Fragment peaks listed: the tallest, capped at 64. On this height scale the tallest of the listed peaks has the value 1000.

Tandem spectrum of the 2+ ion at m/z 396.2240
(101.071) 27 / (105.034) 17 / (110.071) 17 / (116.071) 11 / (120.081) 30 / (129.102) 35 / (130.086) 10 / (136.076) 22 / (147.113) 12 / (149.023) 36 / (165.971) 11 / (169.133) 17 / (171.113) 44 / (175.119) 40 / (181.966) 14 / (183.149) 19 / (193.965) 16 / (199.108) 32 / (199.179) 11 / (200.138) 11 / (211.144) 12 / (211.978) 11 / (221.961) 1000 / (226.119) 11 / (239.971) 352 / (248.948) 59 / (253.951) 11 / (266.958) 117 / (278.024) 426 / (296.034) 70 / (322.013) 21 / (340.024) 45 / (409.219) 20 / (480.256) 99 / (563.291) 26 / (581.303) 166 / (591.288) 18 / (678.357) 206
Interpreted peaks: Y immonium at 136.076, y1 at 175.119, a2 at 183.149, b2 at 211.144, y3 at 409.219, y4 at 480.256, y5-H2O at 563.291, y5 at 581.303, y6 at 678.357
Possible identities: {"IPTAAYR": "almost certain"}
Chemical formula: C36H58N10O10; Monoisotopic mass: 790.4337 Da; Precursor mass error: -0.4 ppm; Matched intensity: 20%; Backbone bonds with an ion: 5 of 6; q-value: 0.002

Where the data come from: Cleavage enzyme: trypsin. The peptides were measured on Orbitrap Fusion. These are deconvoluted peaks, so an ion of higher charge, the precursor included, can appear at its 1+ m/z.